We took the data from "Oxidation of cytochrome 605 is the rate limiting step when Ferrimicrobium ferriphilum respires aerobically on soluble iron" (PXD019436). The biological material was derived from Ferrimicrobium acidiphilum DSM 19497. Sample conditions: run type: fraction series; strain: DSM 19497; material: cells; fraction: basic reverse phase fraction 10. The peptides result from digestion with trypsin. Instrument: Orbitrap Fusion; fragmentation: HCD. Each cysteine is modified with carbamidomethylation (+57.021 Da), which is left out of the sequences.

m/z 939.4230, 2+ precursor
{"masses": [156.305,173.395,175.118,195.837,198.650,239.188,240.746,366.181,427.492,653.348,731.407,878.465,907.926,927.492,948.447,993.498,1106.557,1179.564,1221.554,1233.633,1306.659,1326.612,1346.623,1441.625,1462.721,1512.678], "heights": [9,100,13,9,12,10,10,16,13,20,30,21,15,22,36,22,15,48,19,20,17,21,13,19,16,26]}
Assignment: AFFADM[Oxidation]GEDFSVEQLR (99%)
Monoisotopic mass: 1876.8302 Da; Precursor error: +0.7 ppm; Share of listed intensity explained: 38%; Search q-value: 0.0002; Species: Ferrimicrobium acidiphilum
Peak assignments:
- y1, 175.118
- b3, 366.181
- y6, 731.407
- y7, 878.465
- y8, 993.498
- y10, 1179.564
- y11, 1326.612
- y12, 1441.625
- y13, 1512.678